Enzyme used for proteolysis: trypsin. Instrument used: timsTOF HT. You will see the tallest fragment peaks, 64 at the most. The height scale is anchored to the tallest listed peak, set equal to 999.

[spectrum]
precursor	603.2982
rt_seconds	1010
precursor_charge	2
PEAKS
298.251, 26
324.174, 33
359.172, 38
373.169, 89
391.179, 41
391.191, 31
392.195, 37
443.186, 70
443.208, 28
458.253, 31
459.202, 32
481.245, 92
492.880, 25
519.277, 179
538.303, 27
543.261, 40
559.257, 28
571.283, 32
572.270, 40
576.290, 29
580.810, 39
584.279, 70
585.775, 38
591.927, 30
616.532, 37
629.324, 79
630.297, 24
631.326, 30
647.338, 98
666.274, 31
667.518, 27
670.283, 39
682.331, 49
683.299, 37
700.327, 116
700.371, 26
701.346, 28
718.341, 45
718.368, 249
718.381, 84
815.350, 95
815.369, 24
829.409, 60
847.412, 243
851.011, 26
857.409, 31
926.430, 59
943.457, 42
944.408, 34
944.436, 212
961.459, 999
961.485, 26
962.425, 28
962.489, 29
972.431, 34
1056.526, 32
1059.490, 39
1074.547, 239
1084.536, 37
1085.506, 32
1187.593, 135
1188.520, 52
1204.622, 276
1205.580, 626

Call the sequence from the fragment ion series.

Neutral mass 1204.582 Da (precursor m/z 603.2982, 2+).

y series, C-terminal end first, starting from the mass of water plus a proton (19.018):
y? 391.179: +372.161 = possibly W + W
y? 519.277: +128.098 = K
y? 647.338: +128.061 = Q
y? 718.368: +71.030 = A
y? 847.412: +129.044 = E
y? 961.459: +114.047 = N
y? 1074.547: +113.088 = L/I
Whole peptide (MH+) minus the last y ion: 131.04 = M

Beginning at a proton (1.007), read the b ions from the N-terminus:
b? 359.172: +358.165 = a gap (residues unknown)
b? 559.257: +200.085 = maybe A + E; order not shown
b? 944.436: +385.179 = a gap (residues unknown)
End of the b ladder to MH+ - H2O: 243.14 = maybe R + S; order not shown

The complement of y 391.179 lies 129.02 from b 944.436: E

Combined: MLNEAQKE<gap 243.14>. These steps give only the mass of each gap. Leu and Ile weigh the same, so both are written L.

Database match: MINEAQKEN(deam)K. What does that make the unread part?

243.14: N(deam)K, 243.122 by calculation
Peptide mass: 1204.576 Da (calculated).

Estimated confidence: probable
Marked peaks: 391.179 (y3 +EN(deam)K) | 519.277 (y4 +K) | 647.338 (y5 +Q) | 324.174 (y5++) | 718.368 (y6 +A) | 847.412 (y7 +E) | 961.459 (y8 +N) | 1074.547 (y9 +I) | 359.172 (b3 +MIN) | 559.257 (b5 +EA) | 944.436 (b8 +QKE) | 1059.490 (b9 +N(deam)) | 373.169 (y3-H2O) | 629.324 (y5-H2O) | 700.371 (y6-H2O) | 701.346 (y6-NH3) | 829.409 (y7-H2O) | 943.457 (y8-H2O) | 1056.526 (y9-H2O) | 670.283 (b6-NH3) | 926.430 (b8-H2O) | 1205.580 (precursor) | 443.186 (internal NEAQ)